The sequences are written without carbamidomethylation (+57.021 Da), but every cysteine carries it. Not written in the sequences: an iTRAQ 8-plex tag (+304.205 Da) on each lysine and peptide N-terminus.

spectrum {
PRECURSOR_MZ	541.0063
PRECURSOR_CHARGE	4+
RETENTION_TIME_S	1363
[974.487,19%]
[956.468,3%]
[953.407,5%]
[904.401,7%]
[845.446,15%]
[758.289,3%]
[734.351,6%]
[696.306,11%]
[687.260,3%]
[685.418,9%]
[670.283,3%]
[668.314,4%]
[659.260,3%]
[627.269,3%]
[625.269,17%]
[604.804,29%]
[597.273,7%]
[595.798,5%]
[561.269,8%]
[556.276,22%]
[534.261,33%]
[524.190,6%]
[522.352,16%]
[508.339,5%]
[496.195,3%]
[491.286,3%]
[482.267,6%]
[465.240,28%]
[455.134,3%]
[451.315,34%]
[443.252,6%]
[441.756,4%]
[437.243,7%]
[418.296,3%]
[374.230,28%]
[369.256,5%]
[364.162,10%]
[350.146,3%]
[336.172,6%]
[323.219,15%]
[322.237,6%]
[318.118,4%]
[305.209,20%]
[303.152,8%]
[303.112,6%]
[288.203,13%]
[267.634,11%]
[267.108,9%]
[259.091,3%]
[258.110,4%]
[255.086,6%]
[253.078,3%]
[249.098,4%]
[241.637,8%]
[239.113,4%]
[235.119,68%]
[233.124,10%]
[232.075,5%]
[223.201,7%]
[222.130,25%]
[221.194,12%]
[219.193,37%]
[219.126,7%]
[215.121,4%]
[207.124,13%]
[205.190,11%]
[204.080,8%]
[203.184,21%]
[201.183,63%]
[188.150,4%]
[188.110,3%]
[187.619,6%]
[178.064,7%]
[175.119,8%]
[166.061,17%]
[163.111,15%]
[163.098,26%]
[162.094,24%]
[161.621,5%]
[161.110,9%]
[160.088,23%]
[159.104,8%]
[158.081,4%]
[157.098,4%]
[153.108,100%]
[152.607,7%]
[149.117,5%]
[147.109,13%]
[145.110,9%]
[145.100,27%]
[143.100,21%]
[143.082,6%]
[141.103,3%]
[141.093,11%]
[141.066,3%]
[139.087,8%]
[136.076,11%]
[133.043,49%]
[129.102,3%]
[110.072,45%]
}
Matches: {"CCAAADPHECYAK": "very strong, 99%"}
PTMs: only the fixed ones
Monoisotopic mass: 2160.0012 Da
Precursor error: -2.4 ppm
Explained intensity: 30%
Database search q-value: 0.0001
Protein's organism: Homo sapiens
Assigned peaks: y1 +K = 451.315 | y2 +A = 522.352 | y3 +Y = 685.418 | y4 +C = 845.446 | y5 +E = 974.487 | y6++ +H = 556.276 | y7++ +P = 604.804 | b1 +C = 465.240 | b2 +C = 625.269 | b3 +A = 696.306 | b6 +AAD = 953.407 | y5-H2O = 956.468 | y7-H2O++ = 595.798 | a1 = 437.243 | a2 = 597.273 | a3 = 668.314 | internal CAA = 303.112 | internal DPH = 350.146 | internal PHE = 364.162 | internal PHEC = 524.190 | internal PHECYA = 758.289 | imm. H = 110.072 | imm. C(cam) = 133.043 | imm. Y = 136.076 | tag ion = 305.209

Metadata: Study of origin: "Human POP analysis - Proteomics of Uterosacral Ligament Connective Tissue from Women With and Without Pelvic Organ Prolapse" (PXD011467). The biological material was derived from Homo sapiens. Experimental condition: material: uterosacral ligament connective tissue. Protein digestion was performed with trypsin. MS used: Q Exactive.